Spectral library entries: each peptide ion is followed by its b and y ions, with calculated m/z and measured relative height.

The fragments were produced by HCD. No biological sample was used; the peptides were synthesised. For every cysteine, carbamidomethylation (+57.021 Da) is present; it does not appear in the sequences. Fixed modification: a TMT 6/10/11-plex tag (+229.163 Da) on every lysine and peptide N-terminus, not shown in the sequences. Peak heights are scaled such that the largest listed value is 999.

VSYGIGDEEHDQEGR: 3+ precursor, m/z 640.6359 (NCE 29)
636.355 ... 999 "b(4)"
921.488 ... 829 "b(7)"
604.269 ... 799 "y(5)"
371.167 ... 789 "y(6)++"
741.327 ... 689 "y(6)"
716.333 ... 669 "b(11)++"
844.884 ... 639 "b(13)++"
1179.573 ... 629 "b(9)"
586.234 ... 569 "y(10)++"
500.210 ... 470 "y(8)++"
749.440 ... 460 "b(5)"
232.140 ... 450 "y(2)"
489.242 ... 450 "y(4)"
1050.531 ... 420 "b(8)"
658.820 ... 390 "b(10)++"
1171.461 ... 390 "y(10)"
435.689 ... 380 "y(7)++"
870.370 ... 290 "y(7)"
557.723 ... 230 "y(9)++"
780.362 ... 230 "b(12)++"
806.461 ... 180 "b(6)"
873.394 ... 170 "b(14)++"
796.335 ... 160 "y(14)++"
175.119 ... 150 "y(1)"
579.334 ... 140 "b(3)"
999.413 ... 130 "y(8)"
671.287 ... 120 "y(12)++"
1114.440 ... 110 "y(9)"
361.183 ... 70 "y(3)"
329.239 ... 50 "b(1)"
416.271 ... 50 "b(2)"
642.776 ... 50 "y(11)++"

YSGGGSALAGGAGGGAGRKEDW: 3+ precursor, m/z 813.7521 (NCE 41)
809.399 ... 999 "b(7)"
738.362 ... 659 "b(6)"
393.234 ... 509 "b(1)"
922.483 ... 320 "b(8)"
651.330 ... 300 "b(5)"
480.266 ... 220 "b(2)"
537.287 ... 130 "b(3)"
594.308 ... 130 "b(4)"
923.474 ... 120 "y(18)++"
993.520 ... 120 "b(9)"
806.425 ... 110 "y(4)"
759.387 ... 90 "y(14)++"
1050.542 ... 90 "b(10)"
1446.729 ... 90 "y(13)"
1261.649 ... 70 "y(10)"
631.328 ... 60 "y(10)++"
723.868 ... 60 "y(13)++"
1024.011 ... 60 "y(21)++"
666.847 ... 50 "y(11)++"
1107.563 ... 50 "b(11)"
695.357 ... 40 "y(12)++"
815.929 ... 40 "y(15)++"
817.416 ... 40 "b(18)++"
980.495 ... 40 "y(20)++"
1332.686 ... 40 "y(11)"
1517.766 ... 40 "y(14)"
545.796 ... 30 "y(7)++"
602.817 ... 30 "y(9)++"
851.447 ... 30 "y(16)++"
1019.547 ... 30 "y(6)"
1147.606 ... 30 "y(8)"
1178.600 ... 30 "b(12)"
1204.627 ... 30 "y(9)"
1292.643 ... 30 "b(14)"
1389.707 ... 30 "y(12)"
205.097 ... 20 "y(1)"
320.124 ... 20 "y(2)"

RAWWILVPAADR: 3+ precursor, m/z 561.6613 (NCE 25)
577.855 ... 999 "b(7)++"
529.273 ... 939 "y(5)"
528.321 ... 589 "b(6)++"
754.932 ... 519 "b(11)++"
175.119 ... 509 "y(1)"
471.779 ... 390 "b(5)++"
265.140 ... 300 "y(5)++"
741.425 ... 260 "y(7)"
628.341 ... 210 "y(6)"
1055.635 ... 150 "b(6)"
1154.704 ... 130 "b(7)"
415.237 ... 100 "b(4)++"
697.419 ... 80 "b(10)++"
942.551 ... 70 "b(5)"
314.674 ... 60 "y(6)++"
432.220 ... 60 "y(4)"
661.900 ... 60 "b(9)++"
829.467 ... 60 "b(4)"
626.382 ... 50 "b(8)++"
854.509 ... 50 "y(8)"
229.158 ... 30 "b(2)++"

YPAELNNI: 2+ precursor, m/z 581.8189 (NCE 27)
690.366 ... 999 "b(4)"
803.450 ... 450 "b(5)"
561.323 ... 310 "b(3)"
917.493 ... 290 "b(6)"
246.145 ... 200 "y(2)"
393.234 ... 190 "b(1)"
1031.536 ... 80 "b(7)"
360.188 ... 50 "y(3)"
132.102 ... 40 "y(1)"